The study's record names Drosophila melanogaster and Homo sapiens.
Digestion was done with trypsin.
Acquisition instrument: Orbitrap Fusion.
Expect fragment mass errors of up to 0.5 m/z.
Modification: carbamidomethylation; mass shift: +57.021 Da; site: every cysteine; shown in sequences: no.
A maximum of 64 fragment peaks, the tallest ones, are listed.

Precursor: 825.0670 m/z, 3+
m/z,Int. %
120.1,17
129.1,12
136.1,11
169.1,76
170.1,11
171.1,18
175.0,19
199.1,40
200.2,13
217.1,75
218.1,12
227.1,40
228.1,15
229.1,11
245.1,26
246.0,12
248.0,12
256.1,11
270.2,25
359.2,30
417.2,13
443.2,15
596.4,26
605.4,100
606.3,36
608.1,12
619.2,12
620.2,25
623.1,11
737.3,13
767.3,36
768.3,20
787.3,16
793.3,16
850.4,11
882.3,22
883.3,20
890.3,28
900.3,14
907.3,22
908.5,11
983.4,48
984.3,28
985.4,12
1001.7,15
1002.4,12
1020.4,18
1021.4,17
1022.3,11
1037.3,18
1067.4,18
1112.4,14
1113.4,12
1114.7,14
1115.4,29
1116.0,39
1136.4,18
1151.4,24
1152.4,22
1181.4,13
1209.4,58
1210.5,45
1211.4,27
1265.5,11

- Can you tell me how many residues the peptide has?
  It has 21 residues.

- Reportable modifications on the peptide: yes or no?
  None to report.

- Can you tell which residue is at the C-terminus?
  It is arginine (R).

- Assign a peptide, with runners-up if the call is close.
  LMNLDQEHLGIPETDFSCVVR (confidence 99%)

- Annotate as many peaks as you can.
  - imm F, 120.1
- y1, 175.0
- a2, 217.1
- b2-H2O, 227.1
- b2, 245.1
- y2-H2O, 256.1
- b3, 359.2
- y10^2, 605.4
- y5, 620.2
- y6, 767.3
- y6 isotope, 768.3
- b14-H2O^2 or y20^3, 787.3
- y7, 882.3
- y8, 983.4
- y8 isotope, 984.3
- y17^2, 1001.7
- y9, 1112.4
- y9 isotope, 1113.4
- b10, 1151.4
- y10, 1209.4
- y10 isotope, 1210.5

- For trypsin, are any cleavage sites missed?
  It has none.

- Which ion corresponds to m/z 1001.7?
  That's y17^2 at m/z 1001.7, in other words the last 17 residues (DQEHLGIPETDFSCVVR), charge 2+.

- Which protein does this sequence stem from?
  Proliferating cell nuclear antigen (PCNA, P17917, Drosophila melanogaster), residues 118 to 138.